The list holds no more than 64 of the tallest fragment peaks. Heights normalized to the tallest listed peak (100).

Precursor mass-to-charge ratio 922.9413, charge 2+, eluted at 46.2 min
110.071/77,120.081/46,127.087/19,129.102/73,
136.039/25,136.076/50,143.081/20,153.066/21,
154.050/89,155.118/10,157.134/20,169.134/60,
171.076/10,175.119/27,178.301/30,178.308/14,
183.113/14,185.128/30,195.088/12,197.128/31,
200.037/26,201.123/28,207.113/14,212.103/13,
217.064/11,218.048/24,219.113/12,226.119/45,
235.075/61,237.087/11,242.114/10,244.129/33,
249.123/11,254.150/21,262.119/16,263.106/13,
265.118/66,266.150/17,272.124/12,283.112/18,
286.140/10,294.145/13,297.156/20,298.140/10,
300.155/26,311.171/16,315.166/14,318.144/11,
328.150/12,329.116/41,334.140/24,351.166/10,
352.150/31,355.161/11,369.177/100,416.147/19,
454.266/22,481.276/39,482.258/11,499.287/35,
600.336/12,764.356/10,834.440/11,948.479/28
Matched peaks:
329.116: y2 +M(ox)Y
416.147: y3 +S
185.128: b2 +LA
300.155: b3 +D
499.287: b5 +KA
600.336: b6 +T
834.440: b8 +SF
948.479: b9 +N
265.118: y2-CH4SO
352.150: y3-CH4SO
764.356: y14-H2O(2+)
481.276: b5-H2O
482.258: b5-NH3
157.134: a2
254.150: int PVG
272.124: int VGD
286.140: int GDI
311.171: int NPV
315.166: int ADK
369.177: int PVGD
120.081: F immonium
136.076: Y immonium
First choice: LADKATSFNPVGDISM(ox)Y [0.99]
Chemical formula: C81H125N19O28S | Monoisotopic mass: 1843.8662 Da | Cleavages seen: 8 of 16 | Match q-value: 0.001

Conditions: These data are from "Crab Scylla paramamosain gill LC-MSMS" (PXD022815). Material from Scylla paramamosain was analysed. Protein digestion was performed with trypsin. MS instrument: Orbitrap Fusion Lumos | fragmentation: HCD.